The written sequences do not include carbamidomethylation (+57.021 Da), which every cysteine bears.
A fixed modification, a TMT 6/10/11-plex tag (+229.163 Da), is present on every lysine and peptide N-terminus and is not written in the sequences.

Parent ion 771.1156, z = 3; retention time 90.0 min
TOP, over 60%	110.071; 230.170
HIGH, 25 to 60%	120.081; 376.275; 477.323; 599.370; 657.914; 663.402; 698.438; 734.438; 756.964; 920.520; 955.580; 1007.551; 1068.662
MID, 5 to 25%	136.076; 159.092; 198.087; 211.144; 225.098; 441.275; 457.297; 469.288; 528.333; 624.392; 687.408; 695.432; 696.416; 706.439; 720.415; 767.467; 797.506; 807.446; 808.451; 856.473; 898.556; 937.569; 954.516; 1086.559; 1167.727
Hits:
1) NLAAVVTGLVHSWAWTK, 99%
Monoisotopic mass: 2310.3254 Da; Mass error: -0.2 ppm; Intensity explained: 70%; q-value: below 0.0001; Taxon: Mus musculus; Observed mass: 2310.325 Da; Order taken from the database: N1-L2
Labelled peaks: 110.071 (imm H) | 159.092 (imm W) | 225.098 (int(HS)) | 230.170 (intact tag) | 376.275 (y1) | 457.297 (b2) | 477.323 (y2) | 528.333 (b3) | 599.370 (b4) | 663.402 (y3) | 687.408 (b12-H2O 2+) | 696.416 (b12 2+) | 698.438 (b5) | 734.438 (y4) | 797.506 (b6) | 807.446 (y12 2+) | 898.556 (b7) | 920.520 (y5) | 937.569 (b8-H2O) | 955.580 (b8) | 1007.551 (y6) | 1068.662 (b9) | 1167.727 (b10)

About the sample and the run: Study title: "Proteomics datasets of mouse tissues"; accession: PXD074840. The sample derives from Mus musculus. Tissue-resolved proteome and N-glycoproteome atlas of adult male and female C57BL/6N mice across many tissues. Each tissue was analysed as a TMT 11-plex set of five males and five females plus a pooled reference. Conditions of this sample: strain: C57BL/6N; sex: male and female mixed in TMT set. Protein digestion was performed with trypsin. The instrument in this experiment was Orbitrap Exploris 240; ions were fragmented by HCD.